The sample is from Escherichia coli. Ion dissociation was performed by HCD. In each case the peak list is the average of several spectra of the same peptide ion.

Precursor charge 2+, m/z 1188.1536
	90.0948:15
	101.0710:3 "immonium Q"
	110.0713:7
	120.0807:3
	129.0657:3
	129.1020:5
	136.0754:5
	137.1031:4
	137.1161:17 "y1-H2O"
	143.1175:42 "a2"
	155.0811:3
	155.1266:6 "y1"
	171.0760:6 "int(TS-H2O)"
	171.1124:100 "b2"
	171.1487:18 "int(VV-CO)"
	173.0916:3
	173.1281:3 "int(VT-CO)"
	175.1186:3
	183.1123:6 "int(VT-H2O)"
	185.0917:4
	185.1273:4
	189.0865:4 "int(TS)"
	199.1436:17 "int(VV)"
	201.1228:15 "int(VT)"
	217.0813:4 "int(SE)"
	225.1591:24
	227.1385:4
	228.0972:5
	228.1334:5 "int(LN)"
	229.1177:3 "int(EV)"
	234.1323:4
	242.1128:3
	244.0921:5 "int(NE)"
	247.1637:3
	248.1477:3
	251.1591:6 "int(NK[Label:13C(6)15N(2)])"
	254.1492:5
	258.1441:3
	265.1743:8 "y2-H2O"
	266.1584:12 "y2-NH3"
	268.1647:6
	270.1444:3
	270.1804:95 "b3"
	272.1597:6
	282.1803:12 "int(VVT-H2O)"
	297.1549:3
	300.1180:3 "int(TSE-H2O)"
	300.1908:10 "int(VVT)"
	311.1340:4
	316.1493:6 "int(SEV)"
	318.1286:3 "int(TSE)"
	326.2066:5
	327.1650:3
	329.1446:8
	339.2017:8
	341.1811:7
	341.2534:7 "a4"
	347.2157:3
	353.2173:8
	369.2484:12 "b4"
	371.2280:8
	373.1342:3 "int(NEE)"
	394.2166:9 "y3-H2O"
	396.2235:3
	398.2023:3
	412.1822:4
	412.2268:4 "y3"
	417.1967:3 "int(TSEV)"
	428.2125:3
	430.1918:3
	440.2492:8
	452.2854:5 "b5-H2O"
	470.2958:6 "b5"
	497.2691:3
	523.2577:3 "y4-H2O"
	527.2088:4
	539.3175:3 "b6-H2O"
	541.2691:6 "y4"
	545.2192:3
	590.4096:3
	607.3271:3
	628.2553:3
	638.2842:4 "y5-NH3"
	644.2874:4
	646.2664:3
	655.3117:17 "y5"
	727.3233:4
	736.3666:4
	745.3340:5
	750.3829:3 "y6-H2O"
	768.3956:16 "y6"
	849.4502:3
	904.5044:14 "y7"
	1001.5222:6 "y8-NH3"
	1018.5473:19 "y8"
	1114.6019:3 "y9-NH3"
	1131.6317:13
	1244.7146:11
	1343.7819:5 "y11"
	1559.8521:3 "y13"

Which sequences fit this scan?
* AVVVTSGTTSEVLLNK[Label:13C(6)15N(2)]LNEEQK[Label:13C(6)15N(2)] (prob. 0.99)

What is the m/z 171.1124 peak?
m/z 171.1124: b2, the first 2 residues (AV), charge 1+.

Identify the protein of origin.
Glutamate/aspartate import solute-binding protein (gltI, P37902), residues 155 to 176.

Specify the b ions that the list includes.
b2, b3, b4 and b5.